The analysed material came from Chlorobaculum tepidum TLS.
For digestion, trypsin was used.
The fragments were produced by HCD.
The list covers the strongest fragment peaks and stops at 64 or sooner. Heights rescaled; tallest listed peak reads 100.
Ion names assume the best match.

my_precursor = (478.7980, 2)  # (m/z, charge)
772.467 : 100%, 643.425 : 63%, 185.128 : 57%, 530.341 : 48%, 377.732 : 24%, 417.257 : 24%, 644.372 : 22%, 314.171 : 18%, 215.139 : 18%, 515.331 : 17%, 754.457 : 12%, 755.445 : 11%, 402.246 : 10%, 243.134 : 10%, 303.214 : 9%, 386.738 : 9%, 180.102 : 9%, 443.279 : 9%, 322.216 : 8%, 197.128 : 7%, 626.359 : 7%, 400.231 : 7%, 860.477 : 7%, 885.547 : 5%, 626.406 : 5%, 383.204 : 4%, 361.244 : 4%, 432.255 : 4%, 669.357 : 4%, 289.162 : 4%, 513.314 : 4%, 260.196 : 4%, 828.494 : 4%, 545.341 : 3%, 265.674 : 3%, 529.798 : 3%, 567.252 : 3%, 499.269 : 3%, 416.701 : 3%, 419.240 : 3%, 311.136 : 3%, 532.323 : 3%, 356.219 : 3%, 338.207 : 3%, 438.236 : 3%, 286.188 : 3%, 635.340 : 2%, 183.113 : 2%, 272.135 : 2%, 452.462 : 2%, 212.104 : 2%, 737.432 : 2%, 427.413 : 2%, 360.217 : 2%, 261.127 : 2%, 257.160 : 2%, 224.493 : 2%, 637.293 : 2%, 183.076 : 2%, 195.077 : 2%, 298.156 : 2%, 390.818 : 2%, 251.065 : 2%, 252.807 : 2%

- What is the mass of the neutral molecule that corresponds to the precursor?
  Using (m/z − 1.00728) × 2, the mass is 955.581 Da.

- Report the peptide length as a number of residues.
  8 residues in total.

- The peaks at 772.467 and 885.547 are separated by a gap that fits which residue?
  A gap of 113.080 fits leucine or isoleucine (L/I), residue mass 113.084.

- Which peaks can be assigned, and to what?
  185.128 b2, 215.139 internal-LE-CO, 243.134 internal-LE, 257.160 y4-NH3²⁺, 265.674 y4²⁺, 286.188 y2-NH3, 303.214 y2, 314.171 b3, 322.216 y5²⁺, 338.207 internal-LEL-H2O, 356.219 internal-LEL, 377.732 y6-H2O²⁺, 386.738 y6²⁺, 400.231 y3-NH3, 417.257 y3, 443.279 y7²⁺, 513.314 y4-NH3, 530.341 y4, 643.425 y5, 754.457 y6-H2O, 755.445 y6-NH3, 772.467 y6, 885.547 y7

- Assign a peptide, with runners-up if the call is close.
  ALELLNRK (prob. 99%)